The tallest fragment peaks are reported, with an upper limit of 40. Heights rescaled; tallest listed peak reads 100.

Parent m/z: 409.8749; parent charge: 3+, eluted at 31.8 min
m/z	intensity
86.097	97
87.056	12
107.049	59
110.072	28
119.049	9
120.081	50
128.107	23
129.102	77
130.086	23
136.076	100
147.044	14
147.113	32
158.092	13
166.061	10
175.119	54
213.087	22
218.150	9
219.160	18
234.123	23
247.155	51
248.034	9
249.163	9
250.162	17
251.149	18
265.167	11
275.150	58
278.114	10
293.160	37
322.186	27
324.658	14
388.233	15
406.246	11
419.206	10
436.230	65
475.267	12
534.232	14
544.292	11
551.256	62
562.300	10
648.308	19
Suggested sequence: (ac)-LHLSSPDNFR [fair, 75%]
Interpreted peaks: y1 (175.119); y2 (322.186); y3 (436.230); y4 (551.256); y5 (648.308); y5 2+ (324.658); b2 (293.160); b3 (406.246); y1-NH3 (158.092); y3-NH3 (419.206); y4-NH3 (534.232); b2-H2O (275.150); b3-H2O (388.233); b4-H2O (475.267); b5-H2O (562.300); a1 (128.107); a2 (265.167); int. PD (213.087); int. HL (251.149); imm(L/I) (86.097); imm(N) (87.056); imm(H) (110.072); imm(F) (120.081)

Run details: The sample originates from Homo sapiens. Proteolysis was carried out with trypsin. Instrument: Q Exactive HF; fragmentation: HCD.